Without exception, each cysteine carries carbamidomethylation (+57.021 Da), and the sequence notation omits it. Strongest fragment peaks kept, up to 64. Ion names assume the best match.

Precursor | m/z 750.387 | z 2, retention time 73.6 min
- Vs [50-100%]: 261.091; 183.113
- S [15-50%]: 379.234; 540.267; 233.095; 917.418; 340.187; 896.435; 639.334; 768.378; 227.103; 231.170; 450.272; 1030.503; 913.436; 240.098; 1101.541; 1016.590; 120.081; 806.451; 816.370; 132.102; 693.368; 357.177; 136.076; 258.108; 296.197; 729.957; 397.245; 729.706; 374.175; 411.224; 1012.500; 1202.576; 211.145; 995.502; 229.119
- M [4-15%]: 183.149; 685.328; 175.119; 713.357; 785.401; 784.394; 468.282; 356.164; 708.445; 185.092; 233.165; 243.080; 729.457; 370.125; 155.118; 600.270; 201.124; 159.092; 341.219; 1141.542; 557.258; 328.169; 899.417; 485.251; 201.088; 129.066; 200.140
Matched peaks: 132.10 -> y1, 231.17 -> y2, 261.09 -> b2, 374.18 -> b3, 600.27 -> b5, 713.36 -> b6, 784.39 -> b7, 913.44 -> b8, 1012.50 -> b9, 1141.54 -> b10, 341.22 -> y3-18, 243.08 -> b2-18, 356.16 -> b3-18, 233.10 -> a2, 340.19 -> int(IPE), 357.18 -> int(VEQ), 411.22 -> int(PEIA), 540.27 -> int(PEIAE), 639.33 -> int(PEIAEV)
Best candidate: EMIPEIAEVEQVL 99%
Molecular formula: C66H110N14O23S
Intensity explained: 36%
Bonds covered: 10 of 12
Source protein: NifU protein (ssl2667, P74558)

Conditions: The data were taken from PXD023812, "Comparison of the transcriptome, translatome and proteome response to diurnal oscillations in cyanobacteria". The sample originates from Synechocystis sp. PCC 6803 substr. GT-I. Recorded for this sample: strain: PCC 6803 substrain GT-I; material: cells; medium: BG-11; setting: turbidostat photobioreactor, artificial day-night light regime, 7% CO2. The sample was digested using trypsin. MS/MS on Q Exactive HF, fragmentation by HCD.